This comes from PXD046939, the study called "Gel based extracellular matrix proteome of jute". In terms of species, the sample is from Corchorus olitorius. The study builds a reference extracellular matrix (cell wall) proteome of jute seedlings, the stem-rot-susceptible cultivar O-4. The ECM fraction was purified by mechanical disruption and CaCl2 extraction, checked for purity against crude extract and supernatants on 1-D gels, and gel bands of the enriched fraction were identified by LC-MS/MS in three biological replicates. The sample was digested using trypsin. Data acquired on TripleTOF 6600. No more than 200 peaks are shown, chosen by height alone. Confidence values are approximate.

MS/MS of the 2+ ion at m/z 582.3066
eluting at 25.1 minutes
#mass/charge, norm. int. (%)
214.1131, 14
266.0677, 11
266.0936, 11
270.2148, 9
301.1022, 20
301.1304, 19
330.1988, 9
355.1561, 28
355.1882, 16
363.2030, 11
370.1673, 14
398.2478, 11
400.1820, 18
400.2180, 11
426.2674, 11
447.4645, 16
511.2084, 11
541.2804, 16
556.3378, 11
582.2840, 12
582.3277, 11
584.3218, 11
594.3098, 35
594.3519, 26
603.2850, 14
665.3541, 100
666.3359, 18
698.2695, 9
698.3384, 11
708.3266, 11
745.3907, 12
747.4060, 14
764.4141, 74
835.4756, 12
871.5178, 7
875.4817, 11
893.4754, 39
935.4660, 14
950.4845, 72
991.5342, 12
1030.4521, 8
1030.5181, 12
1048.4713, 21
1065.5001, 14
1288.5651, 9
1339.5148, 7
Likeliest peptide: VNGEVAGYVQK (confidence 99%)
Mods: none
Elemental formula: C51H82N14O17
Monoisotopic mass: 1162.5982 Da
Error: +0.4 ppm
Share of listed intensity explained: 44%
Bond coverage: 5 of 10
Protein's organism: Corchorus olitorius
Measured neutral mass: 1162.599 Da
Explained peaks: b2+ (214.11), b4+ (400.18), y5+ (594.31), y6+ (665.35), y7-NH3+ (747.41), y7+ (764.41), y8-H2O+ (875.48), y8+ (893.48), y9+ (950.48)